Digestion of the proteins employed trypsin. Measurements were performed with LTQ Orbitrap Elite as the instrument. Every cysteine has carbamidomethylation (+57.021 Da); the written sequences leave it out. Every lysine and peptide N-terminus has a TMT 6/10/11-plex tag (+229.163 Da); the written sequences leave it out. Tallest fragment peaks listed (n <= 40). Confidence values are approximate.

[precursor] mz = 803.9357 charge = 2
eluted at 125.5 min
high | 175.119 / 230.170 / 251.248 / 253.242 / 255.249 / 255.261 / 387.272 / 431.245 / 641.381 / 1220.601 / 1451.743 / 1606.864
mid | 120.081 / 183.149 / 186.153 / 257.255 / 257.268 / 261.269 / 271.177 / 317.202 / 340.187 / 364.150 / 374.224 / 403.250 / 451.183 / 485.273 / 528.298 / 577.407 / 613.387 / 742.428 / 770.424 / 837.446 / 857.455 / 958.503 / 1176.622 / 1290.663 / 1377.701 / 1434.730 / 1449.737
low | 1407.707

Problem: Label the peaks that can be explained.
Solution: 175.119 [y1 +R] | 387.272 [y3 +VI] | 837.446 [y7] | 1176.622 [y10 +PIE] | 1290.663 [y12 +GG] | 317.202 [b1 +S] | 374.224 [b2 +G] | 431.245 [b3 +G] | 528.298 [b4 +P] | 641.381 [b5 +I] | 770.424 [b6 +E] | 857.455 [b7 +S] | 958.503 [b8 +T] | 1220.601 [b10 +FD] | 271.177 [y2-17] | 485.273 [y4-17] | 403.250 [a3] | 613.387 [a5] | 742.428 [a6] | 1606.864 [prec] | 340.187 [int(PIE)] | 364.150 [int(TFD)] | 451.183 [int(STFD)] | 120.081 [imm F] | 230.170 [intact tag]

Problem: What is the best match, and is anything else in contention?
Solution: SGGPIESTFDVIR
Chance of being right: 99%

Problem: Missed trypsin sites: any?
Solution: No, none.

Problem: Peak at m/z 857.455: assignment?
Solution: Peak m/z 857.455 -> b7: the first 7 residues (SGGPIES), charge 1+.

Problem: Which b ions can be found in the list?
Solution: b1, b2, b3, b4, b5, b6, b7, b8 and b10.